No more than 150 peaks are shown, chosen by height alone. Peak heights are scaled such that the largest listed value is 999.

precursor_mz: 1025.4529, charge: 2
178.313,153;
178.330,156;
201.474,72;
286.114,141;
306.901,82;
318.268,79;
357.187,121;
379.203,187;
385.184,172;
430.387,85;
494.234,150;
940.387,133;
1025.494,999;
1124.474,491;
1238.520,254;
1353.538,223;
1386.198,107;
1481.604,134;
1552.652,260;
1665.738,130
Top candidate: GNNVLAQDNPSGGNSMDGFR - 99%
Theoretical neutral mass: 2048.8970 Da
Mass error: -2.8 ppm
Matched intensity: 58%
Precursor neutral mass: 2048.891 Da
Residues the ladder does not order: G1-N3, P10-S11, G12-M16, G18-R20
Ion assignments:
286.114 → b3
357.187 → a4
379.203 → y3
385.184 → b4
494.234 → y4
940.387 → y9
1124.474 → y11
1238.520 → y12
1353.538 → y13
1481.604 → y14
1552.652 → y15
1665.738 → y16

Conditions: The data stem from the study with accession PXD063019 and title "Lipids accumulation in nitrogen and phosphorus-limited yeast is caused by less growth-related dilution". Species in the dataset: Yarrowia lipolytica and Rhodotorula toruloides. The sample: strain: IFO0880; material: cells; method: label-free data-dependent acquisition, Orbitrap Fusion Lumos. The protease here was trypsin. For these spectra the fragmentation method was HCD.